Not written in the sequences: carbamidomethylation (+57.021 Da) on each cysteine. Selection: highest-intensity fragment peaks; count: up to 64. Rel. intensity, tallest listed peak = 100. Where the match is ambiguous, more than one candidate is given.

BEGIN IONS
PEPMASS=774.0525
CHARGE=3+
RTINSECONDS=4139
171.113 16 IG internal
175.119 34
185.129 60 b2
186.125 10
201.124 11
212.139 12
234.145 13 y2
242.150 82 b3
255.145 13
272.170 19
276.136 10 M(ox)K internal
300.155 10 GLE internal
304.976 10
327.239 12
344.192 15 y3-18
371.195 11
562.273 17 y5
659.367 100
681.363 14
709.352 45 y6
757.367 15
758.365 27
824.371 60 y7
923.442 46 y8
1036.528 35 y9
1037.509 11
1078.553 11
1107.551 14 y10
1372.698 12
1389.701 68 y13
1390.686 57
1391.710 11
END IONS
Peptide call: AIGLEGDM(ox)KPGQAIVDFAEQSK (90%)
Elemental formula: C100H162N26O35S
Calculated monoisotopic mass: 2319.1417 Da
Intensity explained: 56%
Bond coverage: 10 of 21
Source protein: UspA domain-containing protein (DPMN_122414, A0A9D4GNI9)
Organism: Dreissena polymorpha

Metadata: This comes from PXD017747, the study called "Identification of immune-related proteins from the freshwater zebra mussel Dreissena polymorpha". The biological source of the sample is Dreissena polymorpha. Digestion enzyme: trypsin. Measurements were performed with Q Exactive HF as the instrument.